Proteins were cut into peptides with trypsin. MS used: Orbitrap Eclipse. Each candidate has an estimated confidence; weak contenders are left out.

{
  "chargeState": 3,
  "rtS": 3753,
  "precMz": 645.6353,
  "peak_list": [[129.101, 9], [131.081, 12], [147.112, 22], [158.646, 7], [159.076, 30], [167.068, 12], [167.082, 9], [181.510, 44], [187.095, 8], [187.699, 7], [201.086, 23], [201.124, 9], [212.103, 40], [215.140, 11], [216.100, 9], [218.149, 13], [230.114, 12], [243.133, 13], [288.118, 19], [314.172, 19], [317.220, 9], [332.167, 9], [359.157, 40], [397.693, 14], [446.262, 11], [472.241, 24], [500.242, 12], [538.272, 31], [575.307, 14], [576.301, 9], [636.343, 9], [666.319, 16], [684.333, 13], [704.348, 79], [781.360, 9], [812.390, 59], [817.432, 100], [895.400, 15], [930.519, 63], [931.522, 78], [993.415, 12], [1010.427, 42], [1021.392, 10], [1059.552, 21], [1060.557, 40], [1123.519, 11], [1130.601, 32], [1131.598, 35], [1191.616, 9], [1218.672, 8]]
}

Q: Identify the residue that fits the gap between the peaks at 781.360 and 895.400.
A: A residue mass of 114.043, that of asparagine (N), matches the observed gap of 114.040.

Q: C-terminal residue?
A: Lysine (K).

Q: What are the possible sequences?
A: DLRDPSQIDNNEPYMK (99%)

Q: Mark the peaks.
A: 129.10 is y1-18; 147.11 is y1; 201.12 is a2; 397.69 is b7-18^2; 500.24 is b4; 538.27 is y4; 666.32 is b6-18; 684.33 is b6; 781.36 is y6; 812.39 is b7; 895.40 is y7; 993.42 is y8-17; 1010.43 is y8; 1123.52 is y9

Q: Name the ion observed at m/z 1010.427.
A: m/z 1010.427: y8, the last 8 residues (DNNEPYMK), charge 1+.

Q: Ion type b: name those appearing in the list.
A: b4, b6 and b7.